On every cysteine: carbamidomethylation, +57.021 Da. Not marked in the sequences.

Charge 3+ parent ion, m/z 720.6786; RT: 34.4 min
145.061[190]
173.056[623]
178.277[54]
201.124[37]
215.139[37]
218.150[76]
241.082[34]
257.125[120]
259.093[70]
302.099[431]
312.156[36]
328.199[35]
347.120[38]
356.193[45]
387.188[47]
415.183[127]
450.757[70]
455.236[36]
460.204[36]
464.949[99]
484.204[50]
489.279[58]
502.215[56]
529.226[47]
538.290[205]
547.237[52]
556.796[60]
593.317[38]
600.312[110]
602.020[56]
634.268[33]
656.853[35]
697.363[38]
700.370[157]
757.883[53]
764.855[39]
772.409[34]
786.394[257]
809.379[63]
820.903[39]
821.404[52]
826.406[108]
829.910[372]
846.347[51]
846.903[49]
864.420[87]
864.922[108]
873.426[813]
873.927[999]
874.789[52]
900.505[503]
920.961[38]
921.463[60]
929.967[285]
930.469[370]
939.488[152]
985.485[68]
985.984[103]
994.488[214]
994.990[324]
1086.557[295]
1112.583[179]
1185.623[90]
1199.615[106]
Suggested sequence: (carb)-EELSSGDSLSPDPWKRDAK 90%
Monoisotopic mass: 2159.0131 Da | Precursor mass error: +0.4 ppm | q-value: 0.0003 | Protein match: Afadin (AFDN, P55196) | Protein positions: 1503-1521 | Protein's organism: Homo sapiens | Order not shown by the fragments: P11-D12, P13-K15, R16-D17, A18-K19
Interpreted peaks: y2 218.15; y4 489.28; y7 900.51; y7^2+ 450.76; y9 1112.58; y9^2+ 556.80; y10 1199.62; y10^2+ 600.31; y11^2+ 656.85; y12^2+ 700.37; y13^2+ 757.88; y14^2+ 786.39; y15^2+ 829.91; y16^2+ 873.43; y17^2+ 929.97; y18^2+ 994.49; b1 173.06; b2 302.10; b3 415.18; b4 502.22; y2-NH3 201.12; y15-H2O^2+ 820.90; y15-NH3^2+ 821.40; y16-H2O^2+ 864.42; y17-H2O^2+ 920.96; y17-NH3^2+ 921.46; y18-H2O^2+ 985.49; y18-NH3^2+ 985.98; b4-H2O 484.20; a1 145.06; a3 387.19; int(SSGD) 347.12; y16-H2O^2+ 13C 864.92; y16^2+ 13C 873.93; y17^2+ 13C 930.47; y18^2+ 13C 994.99

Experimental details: Species in the dataset: Homo sapiens and Mus musculus. The sample: genotype: JMJD5 catalytically dead mutant. Proteolysis: trypsin. Instrument: Orbitrap Fusion Lumos, HCD.